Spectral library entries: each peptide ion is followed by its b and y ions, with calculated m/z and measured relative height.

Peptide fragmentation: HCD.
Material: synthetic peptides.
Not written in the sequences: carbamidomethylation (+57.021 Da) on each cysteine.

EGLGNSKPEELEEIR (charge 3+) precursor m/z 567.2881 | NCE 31
175.119	12 y1
187.071	18 b2
288.203	27 y2
300.155	2 b3
330.190	2 y5++
417.246	20 y3
507.759	30 y8++
546.288	51 y4
571.806	16 y9++
615.322	17 y10++
659.372	24 y5
672.344	21 y11++
700.854	84 y12++
706.831	2 b13++
757.396	9 y13++
785.907	13 y14++
788.415	17 y6
917.457	12 y7
1014.510	100 y8

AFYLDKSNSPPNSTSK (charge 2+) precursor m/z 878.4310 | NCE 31
147.113	8 y1
219.113	35 b2
234.145	18 y2
335.193	10 y3
382.176	69 b3
422.225	14 y4
495.260	8 b4
536.267	4 y5
573.791	14 y11++
610.287	12 b5
631.305	10 y12++
633.320	18 y6
687.847	18 y13++
730.373	100 y7
738.382	4 b6
769.378	35 y14++
817.405	27 y8
825.414	12 b7
842.912	6 y15++
931.448	20 y9
939.457	6 b8
1018.480	63 y10
1026.489	20 b9
1146.575	22 y11
1261.602	33 y12
1374.686	12 y13
1537.749	4 y14

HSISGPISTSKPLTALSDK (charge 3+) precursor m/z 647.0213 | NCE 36
147.113	22 y1
225.098	56 b2
262.140	18 y2
290.148	17 b6++
338.182	13 b3
346.690	2 b7++
349.172	34 y3
390.206	6 b8++
422.742	7 y8++
425.214	9 b4
462.256	16 y4
482.236	63 b5
484.246	2 b10++
486.790	3 y9++
533.293	15 y5
579.289	5 b6
580.830	2 y11++
634.341	25 y6
680.888	1 y13++
692.373	22 b7
729.414	6 y14++
739.404	1 b15++
747.425	10 y7
757.925	5 y15++
779.405	7 b8
801.441	8 y16++
844.477	100 y8
857.983	3 y17++
880.452	3 b9
901.499	4 y18++
967.484	4 b10
972.572	8 y9
1059.604	10 y10
1095.579	2 b11
1160.652	8 y11
1247.684	11 y12
1360.768	2 y13

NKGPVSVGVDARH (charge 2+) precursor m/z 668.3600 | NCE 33
156.077	6 y1
243.145	34 b2
300.167	23 b3
383.215	52 y3
496.288	7 b5
498.242	8 y4
518.780	7 y10++
547.291	17 y11++
583.320	4 b6
590.825	4 b12++
597.310	4 y5
611.339	23 y12++
654.332	35 y6
682.388	4 b7
753.400	15 y7
838.478	1 b9
840.432	34 y8
939.501	7 y9
953.505	13 b10
1036.553	46 y10
1093.575	100 y11

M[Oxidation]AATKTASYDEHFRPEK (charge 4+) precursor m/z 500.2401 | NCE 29
147.113	15 y1
219.080	18 b2
260.133	3 b5++
290.117	6 b3
310.657	1 b6++
338.692	2 y5++
346.176	3 b7++
373.208	10 y3
391.165	4 b4
407.222	24 y6++
407.528	7 y9+++
436.539	8 y10+++
460.218	6 y11+++
471.743	51 y7++
493.900	15 y12+++
519.260	4 b5
528.737	3 b10++
529.257	31 y8++
536.599	14 y13+++
570.281	21 y14+++
574.935	3 b15+++
593.258	2 b11++
593.960	84 y15+++
610.788	33 y9++
617.639	59 y16+++
654.304	100 y10++
676.378	24 y5
689.823	65 y11++
691.344	2 b7
740.347	60 y12++
804.394	10 y13++
813.437	5 y6
854.918	2 y14++
942.479	3 y7
1057.506	4 y8

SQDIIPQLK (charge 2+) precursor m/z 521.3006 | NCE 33
147.113	12 y1
216.098	30 b2
260.197	12 y2
331.125	26 b3
388.255	3 y3
444.209	7 b4
485.308	100 y4
598.392	22 y5
711.476	7 y6
826.503	45 y7

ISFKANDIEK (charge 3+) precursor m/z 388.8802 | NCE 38
147.113	69 y1
201.123	20 b2
276.155	47 y2
389.239	28 y3
409.224	14 y7++
504.266	22 y4
618.309	27 y5
689.346	100 y6
776.394	4 b7
817.441	42 y7

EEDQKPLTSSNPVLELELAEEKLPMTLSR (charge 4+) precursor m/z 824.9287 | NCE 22
175.119	1 y1
259.092	7 b2
352.692	16 y6++
409.234	1 y7++
471.232	2 b8++
502.178	2 b4
514.748	3 b9++
537.802	1 y9++
558.264	7 b10++
602.324	7 y10++
615.286	26 b11++
624.676	3 y16+++
630.273	2 b5
637.842	7 y11++
663.812	7 b12++
690.050	80 y18+++
694.384	6 y12++
704.376	26 y6
713.346	11 b13++
728.064	14 y19+++
757.075	1 y20+++
758.906	14 y13++
769.888	6 b14++
786.086	2 y21+++
815.448	18 y14++
819.768	9 y22+++
827.418	2 b22+++
834.410	3 b15++
840.410	3 b7
857.463	1 y23+++
879.969	35 y15++
889.814	5 y24+++
890.952	1 b16++
932.512	3 y25+++
936.511	62 y16++
941.457	3 b8
955.473	1 b17++
975.198	1 y26+++
986.045	17 y17++
1013.541	8 y27+++
1028.490	2 b9
1034.572	100 y18++
1056.555	1 y28+++
1091.593	12 y19++
1115.521	5 b10
1135.109	5 y20++
1178.625	5 y21++
1229.564	12 b11
1297.166	1 b23++